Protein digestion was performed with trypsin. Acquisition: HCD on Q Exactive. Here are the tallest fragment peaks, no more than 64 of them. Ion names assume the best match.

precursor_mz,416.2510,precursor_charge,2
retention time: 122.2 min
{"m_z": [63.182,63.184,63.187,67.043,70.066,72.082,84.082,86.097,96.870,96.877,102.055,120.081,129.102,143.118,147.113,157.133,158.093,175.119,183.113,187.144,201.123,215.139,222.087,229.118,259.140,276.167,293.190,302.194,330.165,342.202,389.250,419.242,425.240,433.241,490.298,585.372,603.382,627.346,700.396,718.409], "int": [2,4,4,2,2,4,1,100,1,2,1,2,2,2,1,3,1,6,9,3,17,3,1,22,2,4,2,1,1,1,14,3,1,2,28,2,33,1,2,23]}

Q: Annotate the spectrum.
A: 175.12 y1 +R, 276.17 y2 +T, 389.25 y3 +L, 490.30 y4 +T, 603.38 y5 +L, 302.19 y5(2+), 718.41 y6 +D, 229.12 b2 +LD, 342.20 b3 +L, 158.09 y1-NH3, 259.14 y2-NH3, 585.37 y5-H2O, 293.19 y5-H2O(2+), 700.40 y6-H2O, 425.24 b4-H2O, 201.12 a2, 187.14 int(LT-CO), 215.14 int(LT), 330.17 int(DLT), 86.10 imm(L/I)

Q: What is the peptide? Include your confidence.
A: LDLTLTR
Match confidence: high

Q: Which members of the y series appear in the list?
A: y1, y2, y3, y4, y5 and y6.

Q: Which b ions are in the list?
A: b2 and b3.

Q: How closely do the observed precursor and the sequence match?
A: The calculated m/z equals 416.2504; accordingly, the error equals +1.5 ppm.